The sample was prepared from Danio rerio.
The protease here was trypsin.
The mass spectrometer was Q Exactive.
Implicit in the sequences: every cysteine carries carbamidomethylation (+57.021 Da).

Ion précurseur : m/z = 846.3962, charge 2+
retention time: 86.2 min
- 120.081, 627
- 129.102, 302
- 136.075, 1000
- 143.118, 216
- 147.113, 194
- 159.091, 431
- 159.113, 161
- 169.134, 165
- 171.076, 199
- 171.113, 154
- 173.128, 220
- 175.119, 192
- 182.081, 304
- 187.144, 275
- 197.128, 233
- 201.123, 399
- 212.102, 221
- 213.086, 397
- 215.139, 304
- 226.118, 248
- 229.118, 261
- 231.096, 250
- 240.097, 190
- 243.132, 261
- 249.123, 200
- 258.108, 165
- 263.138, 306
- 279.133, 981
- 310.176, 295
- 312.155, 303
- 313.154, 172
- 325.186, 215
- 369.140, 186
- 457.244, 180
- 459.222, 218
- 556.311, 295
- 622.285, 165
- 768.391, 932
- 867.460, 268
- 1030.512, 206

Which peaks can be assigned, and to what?
- 147.11: y1
- 310.18: y2
- 457.24: y3
- 556.31: y4
- 768.39: y6
- 867.46: y7
- 129.10: y1-H2O
- 312.16: int(VPD)
- 459.22: int(PDVF)
- 622.29: int(PDVFY)
- 120.08: Imm-F
- 136.08: Imm-Y

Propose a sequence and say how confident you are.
{"ESSTEQYVPDVFYK": 0.99}